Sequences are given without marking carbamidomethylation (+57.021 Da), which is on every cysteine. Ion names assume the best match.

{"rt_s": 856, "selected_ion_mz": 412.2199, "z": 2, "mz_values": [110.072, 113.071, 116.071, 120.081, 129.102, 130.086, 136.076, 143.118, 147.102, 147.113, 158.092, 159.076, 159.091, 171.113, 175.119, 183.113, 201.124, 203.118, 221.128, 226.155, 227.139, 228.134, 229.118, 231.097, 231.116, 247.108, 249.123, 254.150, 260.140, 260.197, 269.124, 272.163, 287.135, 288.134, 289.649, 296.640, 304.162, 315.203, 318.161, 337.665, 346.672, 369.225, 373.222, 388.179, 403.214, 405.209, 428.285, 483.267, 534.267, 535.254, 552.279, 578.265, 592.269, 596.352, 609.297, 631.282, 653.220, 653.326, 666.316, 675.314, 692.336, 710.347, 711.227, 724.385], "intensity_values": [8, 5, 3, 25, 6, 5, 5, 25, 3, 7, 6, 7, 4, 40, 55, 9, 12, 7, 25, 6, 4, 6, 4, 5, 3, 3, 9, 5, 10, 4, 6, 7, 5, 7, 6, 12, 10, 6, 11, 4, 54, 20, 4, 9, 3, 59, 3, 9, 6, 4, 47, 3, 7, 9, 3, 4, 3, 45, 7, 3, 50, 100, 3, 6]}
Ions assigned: imm F (120.081), a2 (143.118), y1-NH3 (158.092), GT internal (159.076), b2 (171.113), y1 (175.119), TF-CO internal (221.128), TE internal (231.097), TF internal (249.123), b3-H2O (254.150), b3 (272.163), y2-NH3 (287.135), y2 (304.162), y5-H2O++ (318.161), y6-H2O++ (346.672), y3-NH3 (388.179), prec-H2O++ (403.214), y3 (405.209), y4-H2O (534.267), y4-NH3 (535.254), y4 (552.279), y5 (653.326), y6-H2O (692.336), y6 (710.347)
Possible identities:
1. LGTFTER	firm
Modifications: none
Theoretical neutral mass: 822.4236 Da
Precursor error: +2.0 ppm
Share of listed intensity explained: 72%
Backbone bonds with an ion: 6 of 6
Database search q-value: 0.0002
From protein: Flagellar associated protein (CHLRE_05g245701v5, A0A2K3DS96)

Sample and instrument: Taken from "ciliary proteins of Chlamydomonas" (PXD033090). The sample was prepared from Chlamydomonas reinhardtii. Enzyme used for proteolysis: trypsin. Spectra from Q Exactive HF, fragmentation method HCD.